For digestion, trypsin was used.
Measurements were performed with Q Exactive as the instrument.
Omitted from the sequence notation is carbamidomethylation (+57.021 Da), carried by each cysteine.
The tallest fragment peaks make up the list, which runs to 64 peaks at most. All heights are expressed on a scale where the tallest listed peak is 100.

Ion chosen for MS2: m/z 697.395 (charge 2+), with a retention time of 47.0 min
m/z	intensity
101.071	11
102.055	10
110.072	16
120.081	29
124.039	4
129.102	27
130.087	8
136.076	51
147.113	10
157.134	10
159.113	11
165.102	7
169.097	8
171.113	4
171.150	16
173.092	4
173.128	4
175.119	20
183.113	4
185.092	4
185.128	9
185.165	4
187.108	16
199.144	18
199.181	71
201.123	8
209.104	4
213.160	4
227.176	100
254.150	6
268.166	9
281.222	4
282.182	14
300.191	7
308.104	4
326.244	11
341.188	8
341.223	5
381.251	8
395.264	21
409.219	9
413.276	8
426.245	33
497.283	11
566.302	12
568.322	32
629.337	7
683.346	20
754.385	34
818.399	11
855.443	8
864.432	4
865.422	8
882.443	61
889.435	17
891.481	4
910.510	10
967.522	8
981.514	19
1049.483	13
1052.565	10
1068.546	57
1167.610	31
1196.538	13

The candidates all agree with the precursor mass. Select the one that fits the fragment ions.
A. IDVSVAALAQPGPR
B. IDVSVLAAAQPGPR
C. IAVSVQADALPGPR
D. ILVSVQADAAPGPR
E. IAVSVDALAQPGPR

The answer is ILVSVQADAAPGPR, option D. The counts of b and y ions that match are 2 for A, 2 for B, 4 for C, 13 for D and 3 for E.

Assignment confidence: 99%
Identified fragments:
mz,ion
175.119,y1
426.245,y4
497.283,y5
568.322,y6
683.346,y7
754.385,y8
882.443,y9
981.514,y10
1068.546,y11
1167.610,y12
227.176,b2
326.244,b3
413.276,b4
409.219,y4-NH3
864.432,y9-H2O
865.422,y9-NH3
395.264,b4-H2O
199.181,a2
159.113,internal VS-CO
169.097,internal AP
185.165,internal LV-CO
187.108,internal VS
213.160,internal LV
282.182,internal LVS-H2O
300.191,internal LVS
101.071,imm(Q)